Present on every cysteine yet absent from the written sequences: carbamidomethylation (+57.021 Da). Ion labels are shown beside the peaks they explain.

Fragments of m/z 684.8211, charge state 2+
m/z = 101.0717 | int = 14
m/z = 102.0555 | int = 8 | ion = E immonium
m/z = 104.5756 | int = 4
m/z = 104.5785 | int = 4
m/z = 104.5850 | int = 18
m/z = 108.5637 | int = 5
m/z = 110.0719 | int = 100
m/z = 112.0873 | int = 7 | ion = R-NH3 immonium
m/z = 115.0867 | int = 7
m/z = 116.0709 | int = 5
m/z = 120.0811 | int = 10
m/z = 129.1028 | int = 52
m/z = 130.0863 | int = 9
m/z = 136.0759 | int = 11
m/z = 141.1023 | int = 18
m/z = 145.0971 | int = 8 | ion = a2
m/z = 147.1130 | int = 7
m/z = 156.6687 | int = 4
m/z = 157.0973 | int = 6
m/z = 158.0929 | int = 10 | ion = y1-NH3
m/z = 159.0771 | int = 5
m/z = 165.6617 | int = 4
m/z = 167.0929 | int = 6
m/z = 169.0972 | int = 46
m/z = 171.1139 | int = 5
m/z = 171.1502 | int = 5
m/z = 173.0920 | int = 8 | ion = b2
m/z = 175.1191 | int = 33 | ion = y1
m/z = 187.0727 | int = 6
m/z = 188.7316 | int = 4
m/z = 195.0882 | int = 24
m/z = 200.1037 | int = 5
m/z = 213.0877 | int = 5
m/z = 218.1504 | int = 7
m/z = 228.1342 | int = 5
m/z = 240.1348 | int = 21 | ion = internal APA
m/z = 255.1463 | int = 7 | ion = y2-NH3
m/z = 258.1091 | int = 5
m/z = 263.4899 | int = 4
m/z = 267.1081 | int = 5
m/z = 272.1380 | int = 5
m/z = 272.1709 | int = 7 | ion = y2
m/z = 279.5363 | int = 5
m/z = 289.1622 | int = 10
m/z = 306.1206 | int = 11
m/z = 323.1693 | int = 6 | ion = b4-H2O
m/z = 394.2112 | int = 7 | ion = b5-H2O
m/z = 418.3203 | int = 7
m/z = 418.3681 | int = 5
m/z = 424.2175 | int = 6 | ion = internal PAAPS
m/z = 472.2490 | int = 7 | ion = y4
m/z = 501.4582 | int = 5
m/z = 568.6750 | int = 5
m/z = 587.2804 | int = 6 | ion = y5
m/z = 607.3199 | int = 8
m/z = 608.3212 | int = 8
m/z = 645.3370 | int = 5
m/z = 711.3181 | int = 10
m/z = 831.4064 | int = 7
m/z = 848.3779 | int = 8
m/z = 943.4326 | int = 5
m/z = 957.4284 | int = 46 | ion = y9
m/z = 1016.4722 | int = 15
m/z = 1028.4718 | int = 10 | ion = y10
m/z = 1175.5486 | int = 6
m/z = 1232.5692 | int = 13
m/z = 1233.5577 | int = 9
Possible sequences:
- TAPAAPSADDEAPR, very high
Theoretical neutral mass: 1367.6317 Da | Error: -3.0 ppm | Explained intensity: 26% | Backbone bonds with an ion: 7 of 13 | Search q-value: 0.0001 | From protein: THUMP domain-containing protein (BB3691, A0A0H3M148) | Order taken from the database: T1-A2, P3-A4, P6-D9, E11-A12

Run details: The sample under study is from Bordetella bronchiseptica. Recorded for this sample: material: cells; medium: Stainer-Scholte medium. For digestion, trypsin was used. Which instrument? Q Exactive.